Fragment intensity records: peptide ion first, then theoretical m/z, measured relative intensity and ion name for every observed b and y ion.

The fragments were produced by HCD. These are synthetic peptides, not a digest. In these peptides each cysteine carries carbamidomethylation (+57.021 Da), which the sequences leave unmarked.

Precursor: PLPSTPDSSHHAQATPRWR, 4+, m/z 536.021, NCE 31
175.119 4 y1
211.144 29 b2
374.869 2 y9^3
420.555 3 y10^3
457.751 1 y7^2
478.576 10 y12^3
493.270 10 y8^2
516.919 4 y13^3
549.270 57 y14^3
561.799 14 y9^2
582.952 30 y15^3
611.963 9 y16^3
630.329 8 y10^2
644.314 41 y17^3
673.845 4 y11^2
717.361 32 y12^2
774.874 13 y13^2
823.401 100 y14^2
873.925 15 y15^2
917.441 26 y16^2

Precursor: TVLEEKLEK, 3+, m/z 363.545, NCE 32
147.113 47 y1
201.123 36 b2
259.171 1 y4^2
276.155 31 y2
314.207 2 b3
323.692 2 y5^2
388.213 5 y6^2
389.239 58 y3
444.755 32 y7^2
517.334 41 y4
646.377 76 y5
775.420 100 y6
888.504 16 y7

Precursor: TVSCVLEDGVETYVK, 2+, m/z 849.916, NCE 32
147.113 12 y1
201.123 58 b2
246.181 14 y2
288.155 15 b3
409.245 20 y3
448.186 12 b4
510.292 32 y4
547.254 6 b5
639.335 24 y5
660.339 2 b6
738.403 6 y6
795.425 46 y7
910.452 49 y8
961.430 3 b9
1039.494 62 y9
1152.578 100 y10
1251.647 38 y11
1411.677 11 y12
1498.709 36 y13

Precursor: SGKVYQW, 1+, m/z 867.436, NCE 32
273.156 45 b3
333.156 12 y2
372.224 100 b4
496.219 7 y3
535.287 54 b5
663.346 24 b6
723.382 5 y5

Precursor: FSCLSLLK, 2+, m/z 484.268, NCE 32
147.113 23 y1
235.108 26 b2
260.197 20 y2
367.217 10 y6^2
373.281 11 y3
395.138 4 b3
410.733 4 y7^2
460.313 35 y4
573.397 33 y5
595.254 1 b5
733.428 75 y6
820.460 100 y7

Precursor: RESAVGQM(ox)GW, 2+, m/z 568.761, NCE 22
205.097 29 y1
262.119 53 y2
286.151 4 b2
364.688 5 b7^2
373.183 4 b3
409.154 38 y3
438.206 30 b8^2
444.220 20 b4
466.716 24 b9^2
537.213 6 y4
543.289 100 b5
594.234 54 y5
600.310 11 b6
693.302 15 y6
728.369 51 b7
764.340 4 y7
851.372 4 y8
875.404 70 b8
932.425 47 b9